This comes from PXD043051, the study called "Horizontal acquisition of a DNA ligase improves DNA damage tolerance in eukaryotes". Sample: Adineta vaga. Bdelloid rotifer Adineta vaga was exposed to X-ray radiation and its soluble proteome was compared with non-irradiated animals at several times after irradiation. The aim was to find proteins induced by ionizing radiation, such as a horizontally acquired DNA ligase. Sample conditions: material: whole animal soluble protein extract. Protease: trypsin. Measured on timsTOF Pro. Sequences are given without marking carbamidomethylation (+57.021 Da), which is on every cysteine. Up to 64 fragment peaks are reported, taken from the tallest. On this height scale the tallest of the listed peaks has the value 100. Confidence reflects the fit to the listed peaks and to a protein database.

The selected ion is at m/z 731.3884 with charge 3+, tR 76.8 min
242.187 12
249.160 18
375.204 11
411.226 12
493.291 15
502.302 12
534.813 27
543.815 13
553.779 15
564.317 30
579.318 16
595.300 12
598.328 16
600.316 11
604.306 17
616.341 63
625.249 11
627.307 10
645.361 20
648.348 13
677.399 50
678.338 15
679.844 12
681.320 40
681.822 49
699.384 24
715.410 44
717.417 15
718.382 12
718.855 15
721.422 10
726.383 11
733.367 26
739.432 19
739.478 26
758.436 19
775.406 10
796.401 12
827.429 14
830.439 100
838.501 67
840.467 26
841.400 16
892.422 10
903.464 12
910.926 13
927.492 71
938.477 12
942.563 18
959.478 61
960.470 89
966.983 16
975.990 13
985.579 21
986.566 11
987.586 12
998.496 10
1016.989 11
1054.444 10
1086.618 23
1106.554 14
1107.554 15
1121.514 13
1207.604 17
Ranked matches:
1. IKPVVDSVFTFDEVNNAIGK | 98%
Calculated mass: 2191.1525 Da
Precursor mass error: -4.2 ppm
Matched intensity: 38%
Marked peaks:
* 242.187 = b2
* 411.226 = internal PVVD
* 493.291 = b9^2+
* 502.302 = y5
* 534.813 = b10-18^2+
* 543.815 = b10^2+
* 553.779 = y10^2+
* 595.300 = y11-18^2+
* 604.306 = y11^2+
* 616.341 = y6
* 715.410 = y7
* 718.855 = y13-17^2+
* 721.422 = b7-18
* 739.432 = b7
* 827.429 = y8-17
* 838.501 = b8
* 938.477 = b17^2+
* 959.478 = y9
* 966.983 = y18-18^2+
* 975.990 = y18^2+
* 985.579 = b9
* 1086.618 = b10
* 1106.554 = y10
* 1107.554 = y10 M+1
* 1207.604 = y11